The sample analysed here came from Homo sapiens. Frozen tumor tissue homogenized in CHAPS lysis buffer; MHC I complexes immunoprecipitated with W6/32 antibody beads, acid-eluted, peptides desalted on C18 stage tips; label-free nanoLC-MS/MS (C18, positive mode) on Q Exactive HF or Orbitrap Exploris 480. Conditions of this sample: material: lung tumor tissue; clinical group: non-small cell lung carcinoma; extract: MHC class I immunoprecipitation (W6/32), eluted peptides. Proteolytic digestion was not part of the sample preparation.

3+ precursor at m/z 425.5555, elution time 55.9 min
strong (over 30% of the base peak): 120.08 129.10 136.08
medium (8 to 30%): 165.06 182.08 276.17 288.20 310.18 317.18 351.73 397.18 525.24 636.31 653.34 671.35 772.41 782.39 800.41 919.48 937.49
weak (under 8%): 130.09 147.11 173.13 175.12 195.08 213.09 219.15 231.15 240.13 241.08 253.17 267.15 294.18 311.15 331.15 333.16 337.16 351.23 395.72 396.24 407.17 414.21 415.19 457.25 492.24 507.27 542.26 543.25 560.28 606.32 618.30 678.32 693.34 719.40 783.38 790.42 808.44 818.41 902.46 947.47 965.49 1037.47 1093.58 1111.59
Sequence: EERQKFFKY (0.99)
Calculated monoisotopic mass: 1273.6455 Da
Matched intensity: 43%
Cleavages seen: 6 of 8
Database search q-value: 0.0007
Species: Homo sapiens
Precursor neutral mass: 1273.645 Da
Annotation: 136.08 [imm. Y], 120.08 [imm. F], 800.41 [b6-H2O+], 182.08 [y1+], 937.49 [a7+], 310.18 [y2+], 397.18 [b3-H2O+], 671.35 [b5+], 653.34 [b5-H2O+], 525.24 [b4-H2O+], 1093.58 [b8+], 414.21 [ERQ internal], 415.19 [b3+], 818.41 [b6+], 947.47 [b7-H2O+], 790.42 [a6+], 457.25 [y3+], 965.49 [b7+], 543.25 [b4+], 241.08 [b2-H2O+]